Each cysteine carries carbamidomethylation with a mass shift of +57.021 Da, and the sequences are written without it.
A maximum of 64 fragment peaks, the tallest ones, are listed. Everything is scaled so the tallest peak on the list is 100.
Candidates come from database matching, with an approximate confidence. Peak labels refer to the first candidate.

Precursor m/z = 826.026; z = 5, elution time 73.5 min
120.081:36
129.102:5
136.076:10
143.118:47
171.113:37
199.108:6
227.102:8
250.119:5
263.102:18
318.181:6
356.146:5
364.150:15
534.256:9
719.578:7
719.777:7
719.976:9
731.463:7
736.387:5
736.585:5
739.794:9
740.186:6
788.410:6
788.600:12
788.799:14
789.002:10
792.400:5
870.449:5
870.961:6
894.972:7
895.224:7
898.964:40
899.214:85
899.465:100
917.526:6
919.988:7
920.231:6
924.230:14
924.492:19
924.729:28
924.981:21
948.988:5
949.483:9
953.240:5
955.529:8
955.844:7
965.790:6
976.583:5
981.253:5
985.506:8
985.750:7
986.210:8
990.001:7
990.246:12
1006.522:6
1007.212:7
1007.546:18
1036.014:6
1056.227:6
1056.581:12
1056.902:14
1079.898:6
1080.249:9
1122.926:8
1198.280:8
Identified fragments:
a2	143.118
y15 2+	898.964
b2	171.113
imm. F	120.081
y26 3+ 13C	1007.546
FDT internal	364.150
b5	534.256
y16 2+	949.483
b18-H2O 2+	985.506
y31 3+	1198.280
y29 3+	1122.926
y26 3+	1007.212
y28 3+	1079.898
y27 3+	1056.227
b3	318.181
PEE internal	356.146
Putative peptide: AVFDTPEEAFGVLRPVCVQLTKTQTVEN[+0.9840]VEHLQTRL
Reliability: less likely, 20%
Not ruled out: AVFDTPEEAFGVLRPVCVQLTKTQTVENVEHLQ[+0.9840]TRL, less likely, 15%; AVFDTPEEAFGVLRPVCVQLTKTQ[+0.9840]TVENVEHLQTRL, less likely, 15%; AVFDTPEEAFGVLRPVCVQLTKTQTVENVEHLQTRL at M+1, less likely, 5%
Observed mass: 4125.094 Da

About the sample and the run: The sample originates from Homo sapiens. The sample: strain: Jurkat; extract: K-GG peptide immunoprecipitation; method: SILAC triple labelling (light/medium/heavy), basic reversed-phase fractionation; fraction: basic reversed-phase fraction 5. Dissociation method: HCD.